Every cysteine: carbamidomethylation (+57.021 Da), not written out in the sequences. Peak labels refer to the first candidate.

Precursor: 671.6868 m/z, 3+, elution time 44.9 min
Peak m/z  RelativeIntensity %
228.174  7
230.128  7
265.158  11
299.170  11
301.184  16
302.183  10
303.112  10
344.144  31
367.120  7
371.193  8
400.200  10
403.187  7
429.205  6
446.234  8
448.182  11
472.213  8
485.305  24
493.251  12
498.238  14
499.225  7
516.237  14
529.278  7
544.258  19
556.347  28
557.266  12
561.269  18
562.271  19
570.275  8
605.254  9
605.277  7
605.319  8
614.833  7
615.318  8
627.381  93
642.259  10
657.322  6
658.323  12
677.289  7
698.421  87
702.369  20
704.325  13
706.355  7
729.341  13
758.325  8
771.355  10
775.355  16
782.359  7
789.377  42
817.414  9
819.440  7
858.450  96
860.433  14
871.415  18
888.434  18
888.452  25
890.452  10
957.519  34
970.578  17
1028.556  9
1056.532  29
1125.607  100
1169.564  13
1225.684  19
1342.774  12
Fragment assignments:
299.170  b3
301.184  y3
303.112  int. CAA
344.144  int. DID
429.205  b4-NH3
446.234  b4
448.182  int. ANFD
485.305  y5
556.347  y6
561.269  b5
627.381  y7
657.322  b6-NH3
698.421  y8
771.355  b7-H2O
789.377  b7
858.450  y9
871.415  b8-NH3
888.452  b8
957.519  y10
1028.556  y11
1056.532  b10
1125.607  y12
Suggested sequence: LANFDIDVPAVCAAAALGPK - confident
PTMs: only the fixed ones | Formula: C90H145N23O27S | Protein: Histidinol-phosphate aminotransferase 2 (hisC2, Q9A5B6) | Location: 154-173 | Neutral mass: 2012.039 Da | Residues whose order the peaks leave open: L1-N3, I6-D7, A16-L17, G18-K20

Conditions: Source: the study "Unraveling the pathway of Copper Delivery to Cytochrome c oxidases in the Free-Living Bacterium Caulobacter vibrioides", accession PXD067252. Sample species: Caulobacter vibrioides NA1000. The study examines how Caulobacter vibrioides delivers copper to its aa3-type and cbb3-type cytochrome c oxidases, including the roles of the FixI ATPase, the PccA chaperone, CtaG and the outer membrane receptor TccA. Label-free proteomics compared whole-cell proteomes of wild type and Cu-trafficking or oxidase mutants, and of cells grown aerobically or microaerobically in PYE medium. Recorded for this sample: strain: NA1000; material: whole cells. Proteolytic enzyme: trypsin. Spectra from timsTOF Pro.